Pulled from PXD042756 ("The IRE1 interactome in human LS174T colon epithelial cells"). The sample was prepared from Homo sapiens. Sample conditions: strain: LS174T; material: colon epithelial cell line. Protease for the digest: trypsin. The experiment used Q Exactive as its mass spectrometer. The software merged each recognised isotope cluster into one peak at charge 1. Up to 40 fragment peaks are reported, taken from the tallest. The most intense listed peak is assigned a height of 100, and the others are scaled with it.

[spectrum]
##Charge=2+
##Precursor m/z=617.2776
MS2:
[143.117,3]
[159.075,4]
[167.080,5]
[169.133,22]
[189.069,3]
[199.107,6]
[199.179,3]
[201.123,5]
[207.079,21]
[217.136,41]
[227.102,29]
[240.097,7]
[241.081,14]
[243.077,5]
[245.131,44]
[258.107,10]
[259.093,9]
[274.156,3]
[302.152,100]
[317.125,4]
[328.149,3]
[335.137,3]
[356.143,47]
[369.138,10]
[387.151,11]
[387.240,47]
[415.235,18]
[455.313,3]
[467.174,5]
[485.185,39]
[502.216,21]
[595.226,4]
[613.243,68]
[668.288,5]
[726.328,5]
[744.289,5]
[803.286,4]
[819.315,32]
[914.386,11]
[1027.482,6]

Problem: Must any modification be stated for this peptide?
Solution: No modification to report.

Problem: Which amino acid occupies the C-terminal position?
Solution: That is glycine (G).

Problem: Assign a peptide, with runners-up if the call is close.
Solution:
1) IMGIPEEEQMG [99%]

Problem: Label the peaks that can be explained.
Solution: y2-H2O at 189.069; int. PE-CO at 199.107; y2 at 207.079; a2 at 217.136; int. PE at 227.102; int. EQ-H2O at 240.097; int. EE-H2O at 241.081; b2 at 245.131; int. EQ at 258.107; int. EE at 259.093; a3 at 274.156; b3 at 302.152; y3-H2O at 317.125; y3 at 335.137; int. PEE at 356.143; int. EEQ-H2O at 369.138; int. EEQ at 387.151; a4 at 387.240; b4 at 415.235; int. PEEE at 485.185; int. PEEEQ at 613.243; int. PEEEQM at 744.289; y7 at 819.315; y8-H2O at 914.386; b9 at 1027.482